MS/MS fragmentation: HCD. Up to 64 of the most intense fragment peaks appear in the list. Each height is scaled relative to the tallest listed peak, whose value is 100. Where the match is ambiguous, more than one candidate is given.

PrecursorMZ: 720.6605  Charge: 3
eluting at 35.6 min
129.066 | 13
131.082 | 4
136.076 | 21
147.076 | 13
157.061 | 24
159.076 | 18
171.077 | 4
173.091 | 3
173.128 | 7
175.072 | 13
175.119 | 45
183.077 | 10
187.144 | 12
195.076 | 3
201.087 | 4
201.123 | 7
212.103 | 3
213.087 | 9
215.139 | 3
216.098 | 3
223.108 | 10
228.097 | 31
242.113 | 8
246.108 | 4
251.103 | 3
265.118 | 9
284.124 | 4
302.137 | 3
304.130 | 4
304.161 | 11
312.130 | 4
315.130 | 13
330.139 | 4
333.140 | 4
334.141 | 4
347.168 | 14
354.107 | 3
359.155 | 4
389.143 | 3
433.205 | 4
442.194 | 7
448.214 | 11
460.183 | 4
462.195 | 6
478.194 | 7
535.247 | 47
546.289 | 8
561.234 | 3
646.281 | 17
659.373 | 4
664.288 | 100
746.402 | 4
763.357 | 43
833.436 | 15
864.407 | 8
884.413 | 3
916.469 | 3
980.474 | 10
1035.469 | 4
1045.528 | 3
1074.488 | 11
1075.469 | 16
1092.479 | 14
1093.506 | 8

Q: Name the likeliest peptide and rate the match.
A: SSASYTGAETLGGNTVESTGDR (confidence 99%)

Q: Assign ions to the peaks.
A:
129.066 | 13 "int. GA"
131.082 | 4 "int. SA-CO"
136.076 | 21 "imm(Y)"
147.076 | 13 "a2"
157.061 | 24 "b2-H2O"
159.076 | 18 "int. SA"
171.077 | 4 "?"
173.091 | 3 "int. AE-CO"
173.128 | 7 "int. TV-CO"
175.072 | 13 "b2"
175.119 | 45 "y1"
183.077 | 10 "int. AE-H2O"
187.144 | 12 "int. TL-CO"
195.076 | 3 "?"
201.087 | 4 "int. AE"
201.123 | 7 "int. TV"
212.103 | 3 "?"
213.087 | 9 "?"
215.139 | 3 "int. TL"
216.098 | 3 "y4-NH3²⁺"
223.108 | 10 "int. SY-CO"
228.097 | 31 "b3-H2O"
242.113 | 8 "?"
246.108 | 4 "b3"
251.103 | 3 "int. SY"
265.118 | 9 "int. YT"
284.124 | 4 "int. AET-H2O"
302.137 | 3 "int. AET"
304.130 | 4 "?"
304.161 | 11 "?"
312.130 | 4 "?"
315.130 | 13 "b4-H2O"
330.139 | 4 "y3-NH3"
333.140 | 4 "b4"
334.141 | 4 "?"
347.168 | 14 "y3"
354.107 | 3 "?"
359.155 | 4 "int. TGAE"
389.143 | 3 "?"
433.205 | 4 "?"
442.194 | 7 "?"
448.214 | 11 "y4"
460.183 | 4 "?"
462.195 | 6 "?"
478.194 | 7 "b5-H2O"
535.247 | 47 "y5"
546.289 | 8 "?"
561.234 | 3 "?"
646.281 | 17 "y6-H2O"
659.373 | 4 "?"
664.288 | 100 "y6"
746.402 | 4 "?"
763.357 | 43 "y7"
833.436 | 15 "?"
864.407 | 8 "y8"
884.413 | 3 "?"
916.469 | 3 "?"
980.474 | 10 "?"
1035.469 | 4 "y10"
1045.528 | 3 "?"
1074.488 | 11 "y11-H2O"
1075.469 | 16 "y11-NH3"
1092.479 | 14 "?"
1093.506 | 8 "?"

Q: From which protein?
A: Tumor necrosis factor receptor superfamily member 27 (EDA2R, Q9HAV5), residues 264 to 285.

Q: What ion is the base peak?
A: That's y6 at m/z 664.288, in other words the last 6 residues (ESTGDR), charge 1+.

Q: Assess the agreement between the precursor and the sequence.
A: Error -0.8 ppm vs. calculated m/z 720.6611.